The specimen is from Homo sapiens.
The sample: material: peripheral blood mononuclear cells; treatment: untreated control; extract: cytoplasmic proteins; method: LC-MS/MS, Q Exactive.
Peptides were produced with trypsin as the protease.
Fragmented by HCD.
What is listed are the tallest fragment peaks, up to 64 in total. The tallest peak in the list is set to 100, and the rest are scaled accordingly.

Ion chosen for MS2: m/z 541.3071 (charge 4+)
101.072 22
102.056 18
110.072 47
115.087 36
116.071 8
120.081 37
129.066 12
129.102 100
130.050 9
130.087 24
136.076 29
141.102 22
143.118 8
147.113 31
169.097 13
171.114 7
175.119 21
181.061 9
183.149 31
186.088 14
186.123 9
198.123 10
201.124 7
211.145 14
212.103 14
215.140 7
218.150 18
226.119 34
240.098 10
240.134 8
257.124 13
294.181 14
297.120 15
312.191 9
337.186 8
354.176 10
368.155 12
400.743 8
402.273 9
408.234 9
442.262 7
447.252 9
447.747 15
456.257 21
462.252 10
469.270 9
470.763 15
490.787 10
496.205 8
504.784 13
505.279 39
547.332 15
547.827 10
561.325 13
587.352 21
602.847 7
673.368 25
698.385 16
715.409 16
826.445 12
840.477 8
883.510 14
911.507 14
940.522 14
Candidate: RLKEQGQAPITPQQGQALAK (99%)
Chemical formula: C93H160N30O29 | Theoretical neutral mass: 2161.1967 Da | Precursor error: +1.2 ppm | Share of listed intensity explained: 46% | Bond coverage: 10 of 19 | Organism: Homo sapiens | Order not shown by the fragments: R1-Q7, P12-Q13, G15-Q16, A17-L18
Peak assignments:
y1	147.113
y2	218.150
y4	402.273
y6	587.352
y6 2+	294.181
y7	715.409
y9	940.522
y9 2+	470.763
b7	840.477
b8	911.507
b8 2+	456.257
b9 2+	504.784
b10 2+	561.325
b11 3+	408.234
y1-H2O	129.102
y1-NH3	130.087
y2-NH3	201.124
y7-NH3	698.385
y8-NH3	826.445
y9-NH3 2+	462.252
b8-H2O 2+	447.252
b8-NH3 2+	447.747
b11-H2O 2+	602.847
a8	883.510
GQA internal	257.124
PIT internal	312.191
PQQ internal	354.176
imm Q	101.072
imm E	102.056